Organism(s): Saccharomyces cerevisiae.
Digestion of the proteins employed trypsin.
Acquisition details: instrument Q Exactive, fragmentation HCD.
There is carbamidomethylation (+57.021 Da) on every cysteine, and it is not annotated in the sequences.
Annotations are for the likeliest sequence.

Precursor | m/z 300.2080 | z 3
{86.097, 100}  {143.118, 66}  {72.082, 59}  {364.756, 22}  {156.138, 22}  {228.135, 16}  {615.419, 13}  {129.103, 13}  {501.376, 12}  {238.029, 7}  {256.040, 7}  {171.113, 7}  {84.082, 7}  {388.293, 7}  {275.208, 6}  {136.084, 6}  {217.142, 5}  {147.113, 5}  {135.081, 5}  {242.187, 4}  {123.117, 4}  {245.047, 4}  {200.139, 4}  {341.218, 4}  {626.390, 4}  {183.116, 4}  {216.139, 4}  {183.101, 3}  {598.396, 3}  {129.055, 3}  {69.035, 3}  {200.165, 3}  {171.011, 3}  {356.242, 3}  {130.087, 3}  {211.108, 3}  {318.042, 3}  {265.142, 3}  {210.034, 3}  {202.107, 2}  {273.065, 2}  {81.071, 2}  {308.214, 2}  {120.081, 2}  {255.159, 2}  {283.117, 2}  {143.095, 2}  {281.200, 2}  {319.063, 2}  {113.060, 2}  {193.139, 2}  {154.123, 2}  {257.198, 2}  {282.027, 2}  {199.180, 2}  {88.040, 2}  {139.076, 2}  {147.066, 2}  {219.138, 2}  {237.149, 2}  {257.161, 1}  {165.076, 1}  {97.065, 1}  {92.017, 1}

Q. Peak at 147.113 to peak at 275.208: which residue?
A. Measured gap 128.095 versus residue mass 128.095: a match to lysine (K).

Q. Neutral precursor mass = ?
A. The calculation (m/z − 1.00728) × 3 returns 897.602 Da.

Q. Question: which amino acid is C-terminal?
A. K (lysine).

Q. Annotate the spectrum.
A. y1 +K = 147.113; y2 +K = 275.208; y3 +L = 388.293; y4 +I = 501.376; y5 +N = 615.419; y5++ = 308.214; y6++ +L = 364.756; y7+++ +L = 281.200; b2 +GL = 171.113; y1-H2O = 129.103; y1-NH3 = 130.087; y2-H2O = 257.198; y5-NH3 = 598.396; y6-NH3++ = 356.242; a2 = 143.118; internal LN-CO = 200.139; internal LN = 228.135; internal LK = 242.187; internal LLN = 341.218; immonium K-NH3 = 84.082; immonium L/I = 86.097

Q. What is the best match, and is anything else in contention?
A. GLLNILKK
Assignment confidence: near certain